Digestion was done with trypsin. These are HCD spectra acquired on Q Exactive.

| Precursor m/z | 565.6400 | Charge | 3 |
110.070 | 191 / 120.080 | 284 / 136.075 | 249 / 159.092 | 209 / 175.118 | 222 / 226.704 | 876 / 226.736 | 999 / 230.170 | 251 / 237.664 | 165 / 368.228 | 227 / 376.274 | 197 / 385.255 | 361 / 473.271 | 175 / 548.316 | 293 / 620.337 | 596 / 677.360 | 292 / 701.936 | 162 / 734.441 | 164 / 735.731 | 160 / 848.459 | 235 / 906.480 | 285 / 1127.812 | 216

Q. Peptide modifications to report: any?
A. Yes, this peptide has a TMT 6/10/11-plex tag on the N-terminus.

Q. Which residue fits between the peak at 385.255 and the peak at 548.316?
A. The match is tyrosine (Y): gap 163.061, residue mass 163.063.

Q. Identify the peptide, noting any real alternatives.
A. [TMT6plex]-GWFLDGIEYPIR
Reliability: secure, 99%

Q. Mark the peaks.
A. 120.08 imm. F; 136.08 imm. Y; 159.09 imm. W; 175.12 y1; 230.17 cleaved tag; 368.23 y3-NH3; 385.26 y3; 473.27 b2; 548.32 y4; 620.34 b3; 677.36 y5

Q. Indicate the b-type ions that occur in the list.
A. b2 and b3.